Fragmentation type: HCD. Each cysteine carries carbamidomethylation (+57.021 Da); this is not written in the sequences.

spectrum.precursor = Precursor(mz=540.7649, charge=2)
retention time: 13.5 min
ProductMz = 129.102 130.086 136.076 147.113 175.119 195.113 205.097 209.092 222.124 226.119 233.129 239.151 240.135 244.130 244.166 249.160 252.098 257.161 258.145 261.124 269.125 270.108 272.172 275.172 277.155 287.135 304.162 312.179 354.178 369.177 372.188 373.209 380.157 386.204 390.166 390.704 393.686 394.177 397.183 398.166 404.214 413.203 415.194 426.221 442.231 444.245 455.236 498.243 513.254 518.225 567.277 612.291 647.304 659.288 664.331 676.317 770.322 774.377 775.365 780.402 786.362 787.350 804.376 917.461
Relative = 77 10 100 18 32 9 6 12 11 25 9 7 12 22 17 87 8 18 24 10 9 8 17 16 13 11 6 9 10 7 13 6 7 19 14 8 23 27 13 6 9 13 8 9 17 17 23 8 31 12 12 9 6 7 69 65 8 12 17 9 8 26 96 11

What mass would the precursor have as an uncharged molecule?
It comes to 1079.515 Da, via (m/z − 1.00728) × 2.

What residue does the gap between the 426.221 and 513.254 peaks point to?
The gap comes to 87.033. The residue that fits is serine (S), residue mass 87.032.

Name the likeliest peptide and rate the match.
YIQYSNHR
Assignment confidence: 0.99

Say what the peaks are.
y1	175.119
y2	312.179
y3	426.221
y4	513.254
y5	676.317
y6	804.376
y7	917.461
b2	277.155
y5-NH3	659.288
y6-H2O	786.362
y6-NH3	787.350
y6-H2O++	393.686
y6-NH3++	394.177
a2	249.160
Y immonium	136.076

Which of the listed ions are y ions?
y1, y2, y3, y4, y5, y6 and y7.

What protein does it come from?
Polypyrimidine tract-binding protein 3 (PTBP3, O95758), residues 127 to 134.

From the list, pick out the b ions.
b2.

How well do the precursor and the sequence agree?
The m/z calculates to 540.7647, so the error is +0.4 ppm.